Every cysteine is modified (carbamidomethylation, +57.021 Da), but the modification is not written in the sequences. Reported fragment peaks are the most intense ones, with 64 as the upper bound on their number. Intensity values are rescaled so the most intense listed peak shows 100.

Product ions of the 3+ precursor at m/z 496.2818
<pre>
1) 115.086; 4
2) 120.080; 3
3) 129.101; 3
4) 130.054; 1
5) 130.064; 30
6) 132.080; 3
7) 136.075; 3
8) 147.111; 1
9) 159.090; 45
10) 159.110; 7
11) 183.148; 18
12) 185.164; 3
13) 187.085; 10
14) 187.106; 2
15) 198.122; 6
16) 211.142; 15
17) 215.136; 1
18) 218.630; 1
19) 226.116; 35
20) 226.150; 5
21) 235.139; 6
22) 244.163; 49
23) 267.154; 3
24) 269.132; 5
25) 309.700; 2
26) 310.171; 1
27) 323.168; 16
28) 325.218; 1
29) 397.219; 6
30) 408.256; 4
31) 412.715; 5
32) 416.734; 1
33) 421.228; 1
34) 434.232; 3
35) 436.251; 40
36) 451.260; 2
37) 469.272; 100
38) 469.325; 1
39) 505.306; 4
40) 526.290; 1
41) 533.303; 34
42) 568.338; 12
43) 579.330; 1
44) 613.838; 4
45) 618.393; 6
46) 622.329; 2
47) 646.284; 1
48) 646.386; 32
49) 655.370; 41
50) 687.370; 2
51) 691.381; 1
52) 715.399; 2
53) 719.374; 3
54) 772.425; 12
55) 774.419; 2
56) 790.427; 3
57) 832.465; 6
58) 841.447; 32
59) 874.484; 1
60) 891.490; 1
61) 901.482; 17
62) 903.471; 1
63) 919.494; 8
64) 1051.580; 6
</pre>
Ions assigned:
147.111  y1 +K
159.110  y3++ +VA
533.303  y5 +SE
267.154  y5++
646.386  y6 +L
687.370  y13++
211.142  b2 +IP
841.447  b8
421.228  b8++
412.715  b8-NH3++
183.148  a2
Interpretation: IPGESTQKLSEVAK [75%]
Observed mass: 1485.824 Da

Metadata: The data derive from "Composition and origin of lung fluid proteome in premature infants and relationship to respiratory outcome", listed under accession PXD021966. The biological material was derived from Homo sapiens. Proteins were subjected to digestion with trypsin. The fragmentation method was HCD, and the measurements were made on Q Exactive.